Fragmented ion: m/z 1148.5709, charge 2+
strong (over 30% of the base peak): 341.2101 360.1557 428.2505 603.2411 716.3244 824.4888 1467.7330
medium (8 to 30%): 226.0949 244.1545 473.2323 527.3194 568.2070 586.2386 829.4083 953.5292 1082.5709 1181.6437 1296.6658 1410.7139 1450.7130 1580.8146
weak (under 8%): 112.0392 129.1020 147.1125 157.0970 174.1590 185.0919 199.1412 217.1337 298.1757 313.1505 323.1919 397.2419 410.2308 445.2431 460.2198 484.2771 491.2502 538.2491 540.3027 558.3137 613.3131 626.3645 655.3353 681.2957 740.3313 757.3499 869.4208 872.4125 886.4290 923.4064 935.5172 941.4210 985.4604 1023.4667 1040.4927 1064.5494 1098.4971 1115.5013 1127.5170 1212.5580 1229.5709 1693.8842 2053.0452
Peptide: (ac)-SNPFDLLGNDVEEPTVVSPPK - near certain
Calculated mass: 2295.1271 Da
Mass error: +0.1 ppm
Bond coverage: 13 of 20
Precursor neutral mass: 2295.127 Da
Peak assignments: y(1)-H2O at 129.1020, y(1) at 147.1125, int(SP-CO) at 157.0970, int(SP) at 185.0919, int(PTV) at 298.1757, a(3) at 313.1505, int(PFD) at 360.1557, int(PTVV) at 397.2419, y(4) at 428.2505, int(PTVVS) at 484.2771, y(5) at 527.3194, b(5) at 603.2411, b(6) at 716.3244, y(8) at 824.4888, b(7) at 829.4083, b(8) at 886.4290, y(9)-H2O at 935.5172, y(9) at 953.5292, y(10) at 1082.5709, b(10) at 1115.5013, y(11) at 1181.6437, y(12) at 1296.6658, y(13) at 1410.7139, y(14)-NH3 at 1450.7130, y(14) at 1467.7330, y(15) at 1580.8146, y(19) at 2053.0452

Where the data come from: Enzymatic digestion was performed using trypsin.